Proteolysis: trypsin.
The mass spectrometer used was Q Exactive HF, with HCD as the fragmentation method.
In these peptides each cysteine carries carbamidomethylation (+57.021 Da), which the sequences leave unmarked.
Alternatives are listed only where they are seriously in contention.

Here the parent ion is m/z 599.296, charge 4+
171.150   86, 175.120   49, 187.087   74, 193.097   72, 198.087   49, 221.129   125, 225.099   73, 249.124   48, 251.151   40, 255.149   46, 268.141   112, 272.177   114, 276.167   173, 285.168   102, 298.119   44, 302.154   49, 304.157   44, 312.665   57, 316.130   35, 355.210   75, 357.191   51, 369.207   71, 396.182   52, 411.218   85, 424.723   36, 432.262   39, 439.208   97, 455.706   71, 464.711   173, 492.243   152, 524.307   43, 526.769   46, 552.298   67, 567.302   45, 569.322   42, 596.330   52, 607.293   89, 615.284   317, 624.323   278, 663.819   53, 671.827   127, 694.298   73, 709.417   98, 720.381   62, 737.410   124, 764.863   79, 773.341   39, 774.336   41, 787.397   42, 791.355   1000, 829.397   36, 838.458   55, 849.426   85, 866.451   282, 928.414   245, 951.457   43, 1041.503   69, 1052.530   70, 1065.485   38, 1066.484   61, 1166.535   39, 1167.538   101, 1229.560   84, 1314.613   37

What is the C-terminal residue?
It is arginine (R).

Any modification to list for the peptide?
Negative.

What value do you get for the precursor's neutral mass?
Using (m/z − 1.00728) × 4, the mass is 2393.155 Da.

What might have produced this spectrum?
QRPGQGLEWIGMIHPSDSETR 99%

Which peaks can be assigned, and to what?
175.120 y1 +R | 276.167 y2 +T | 492.243 y4 +SE | 694.298 y6 +SD | 791.355 y7 +P | 396.182 y7^2 | 928.414 y8 +H | 464.711 y8^2 | 1041.503 y9 +I | 1229.560 y11 +GM | 615.284 y11^2 | 671.827 y12^2 +I | 764.863 y13^2 +W | 285.168 b2 +QR | 567.302 b5 +PGQ | 624.323 b6 +G | 312.665 b6^2 | 737.410 b7 +L | 369.207 b7^2 | 866.451 b8 +E | 1052.530 b9 +W | 526.769 b9^2 | 773.341 y7-18 | 455.706 y8-18^2 | 268.141 b2-17 | 607.293 b6-17 | 720.381 b7-17 | 849.426 b8-17 | 424.723 b8-18^2 | 596.330 a6 | 709.417 a7 | 838.458 a8 | 251.151 int. IH | 298.119 int. EW-18 | 302.154 int. IGM | 316.130 int. EW | 357.191 int. WIG